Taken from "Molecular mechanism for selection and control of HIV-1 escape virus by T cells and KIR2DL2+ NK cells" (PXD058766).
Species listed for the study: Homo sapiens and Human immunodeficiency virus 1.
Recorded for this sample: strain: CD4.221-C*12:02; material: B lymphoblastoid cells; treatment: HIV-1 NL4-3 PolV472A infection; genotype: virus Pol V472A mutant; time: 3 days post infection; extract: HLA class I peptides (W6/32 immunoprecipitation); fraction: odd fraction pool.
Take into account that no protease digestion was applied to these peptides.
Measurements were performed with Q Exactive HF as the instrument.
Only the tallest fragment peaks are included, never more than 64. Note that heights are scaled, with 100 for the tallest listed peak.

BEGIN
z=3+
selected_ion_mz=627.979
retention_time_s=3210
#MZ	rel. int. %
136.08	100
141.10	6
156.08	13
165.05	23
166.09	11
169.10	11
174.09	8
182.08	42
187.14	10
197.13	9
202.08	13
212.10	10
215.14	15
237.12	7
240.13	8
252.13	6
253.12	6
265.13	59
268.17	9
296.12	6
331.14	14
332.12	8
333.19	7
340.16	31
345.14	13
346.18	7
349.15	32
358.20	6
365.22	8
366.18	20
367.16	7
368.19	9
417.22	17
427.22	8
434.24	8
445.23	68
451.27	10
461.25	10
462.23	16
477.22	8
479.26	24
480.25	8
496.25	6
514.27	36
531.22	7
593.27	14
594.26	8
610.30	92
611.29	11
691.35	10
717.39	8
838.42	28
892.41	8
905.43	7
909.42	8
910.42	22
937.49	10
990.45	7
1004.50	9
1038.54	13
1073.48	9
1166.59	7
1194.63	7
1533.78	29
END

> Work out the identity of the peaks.
156.08 -> y1 | 340.16 -> y3 | 477.22 -> y4 | 691.35 -> y6 | 346.18 -> y6^2 | 838.42 -> y7 | 937.49 -> y8 | 1038.54 -> y9 | 1166.59 -> y10 | 1533.78 -> y14 | 202.08 -> b2 | 349.15 -> b3 | 331.14 -> b3-H2O | 332.12 -> b3-NH3 | 174.09 -> a2 | 240.13 -> internal PAA | 368.19 -> internal PAAQ | 496.25 -> internal PAAQQ

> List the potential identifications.
1. NSFPAAQQTVFTIHPSH, probability 0.99

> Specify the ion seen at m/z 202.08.
m/z 202.08 corresponds to b2, i.e. the first 2 residues (NS), charge 1+.

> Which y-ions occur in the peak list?
y1, y3, y4, y6, y7, y8, y9, y10 and y14.

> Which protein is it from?
Ataxin-2 (ATXN2, Q99700, Homo sapiens), residues 1216 to 1232.

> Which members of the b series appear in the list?
b2 and b3.